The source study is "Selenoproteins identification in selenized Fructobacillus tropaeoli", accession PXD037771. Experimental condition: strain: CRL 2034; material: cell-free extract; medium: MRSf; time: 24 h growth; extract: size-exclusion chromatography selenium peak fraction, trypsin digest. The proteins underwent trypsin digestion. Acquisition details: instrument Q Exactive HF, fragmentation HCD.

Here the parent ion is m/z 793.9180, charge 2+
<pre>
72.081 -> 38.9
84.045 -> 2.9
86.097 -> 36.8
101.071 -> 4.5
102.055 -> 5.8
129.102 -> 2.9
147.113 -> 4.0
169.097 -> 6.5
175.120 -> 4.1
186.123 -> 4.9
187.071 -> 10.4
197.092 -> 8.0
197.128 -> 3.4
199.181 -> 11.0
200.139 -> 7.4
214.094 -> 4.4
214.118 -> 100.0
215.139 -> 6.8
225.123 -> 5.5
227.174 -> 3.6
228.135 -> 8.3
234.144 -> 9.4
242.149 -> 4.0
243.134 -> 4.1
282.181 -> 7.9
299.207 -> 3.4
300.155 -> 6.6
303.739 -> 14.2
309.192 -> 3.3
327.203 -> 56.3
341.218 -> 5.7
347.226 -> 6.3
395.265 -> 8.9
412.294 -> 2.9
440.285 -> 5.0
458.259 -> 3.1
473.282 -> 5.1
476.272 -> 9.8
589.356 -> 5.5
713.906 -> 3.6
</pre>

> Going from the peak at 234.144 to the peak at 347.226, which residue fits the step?
The observed gap, 113.082, agrees with the residue mass of leucine or isoleucine (L/I), 113.084.

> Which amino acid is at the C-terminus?
K (lysine).

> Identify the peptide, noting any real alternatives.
{"VNLLQGDEEIELSK": "99%"}

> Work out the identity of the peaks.
147.113 = y1 | 234.144 = y2 | 347.226 = y3 | 476.272 = y4 | 589.356 = y5 | 214.118 = b2 | 327.203 = b3 | 440.285 = b4 | 129.102 = y1-H2O | 458.259 = y4-H2O | 197.092 = b2-NH3 | 309.192 = b3-H2O | 186.123 = a2 | 299.207 = a3 | 412.294 = a4 | 199.181 = internal-LL-CO | 200.139 = internal-NL-CO | 215.139 = internal-EI-CO | 225.123 = internal-EI-H2O | 227.174 = internal-LL | 228.135 = internal-NL | 242.149 = internal-LQ | 243.134 = internal-EI | 341.218 = internal-NLL | 72.081 = imm. V | 84.045 = imm. E-H2O | 86.097 = imm. L/I | 101.071 = imm. Q | 102.055 = imm. E

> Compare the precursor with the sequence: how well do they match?
With a calculated m/z of 793.9172, the error comes to +1.0 ppm.

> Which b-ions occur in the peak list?
b2, b3 and b4.

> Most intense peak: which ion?
m/z 214.118 = b2; the first 2 residues (VN), charge 1+.